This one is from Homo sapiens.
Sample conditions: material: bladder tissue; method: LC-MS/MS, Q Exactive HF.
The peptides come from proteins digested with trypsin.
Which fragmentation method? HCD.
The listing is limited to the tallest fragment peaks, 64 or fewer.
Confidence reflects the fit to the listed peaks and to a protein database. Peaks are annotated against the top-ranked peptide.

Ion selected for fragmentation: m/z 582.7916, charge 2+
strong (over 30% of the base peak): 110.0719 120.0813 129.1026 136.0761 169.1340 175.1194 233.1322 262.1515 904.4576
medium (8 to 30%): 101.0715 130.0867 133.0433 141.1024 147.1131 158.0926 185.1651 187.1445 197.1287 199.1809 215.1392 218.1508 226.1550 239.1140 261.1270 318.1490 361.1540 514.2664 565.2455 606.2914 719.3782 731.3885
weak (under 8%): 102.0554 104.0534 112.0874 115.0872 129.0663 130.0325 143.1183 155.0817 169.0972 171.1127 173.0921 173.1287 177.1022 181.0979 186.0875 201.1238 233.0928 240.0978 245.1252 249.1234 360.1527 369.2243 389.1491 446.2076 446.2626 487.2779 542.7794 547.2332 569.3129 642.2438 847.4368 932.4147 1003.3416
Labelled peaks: imm. Q = 101.0715, imm. E = 102.0554, imm. M = 104.0534, y1-H2O = 129.1026, y1-NH3 = 130.0867, imm. C(cam) = 133.0433, y1 = 147.1131, b2-CH4SO = 197.1287, y2-NH3 = 201.1238, y2 = 218.1508, a2 = 233.1322, b2 = 261.1270, b3 = 318.1490, internal C(+57.02)EV = 389.1491, b4 = 446.2076, y4 = 446.2626, y5 = 606.2914, y6 = 719.3782, y7 = 847.4368, y8 = 904.4576
Leading candidate: M(+15.99)IGQIC(+57.02)EVAK
P(correct): 99%
Elemental formula: C48H85N13O16S2
Calculated monoisotopic mass: 1163.5679 Da
Explained intensity: 39%
Bond coverage: 7 of 9
Protein match: Tuberin (TSC2, P49815)
Protein's organism: Homo sapiens
Measured neutral mass: 1163.569 Da
Residues whose order the peaks leave open: M1-I2, E7-V8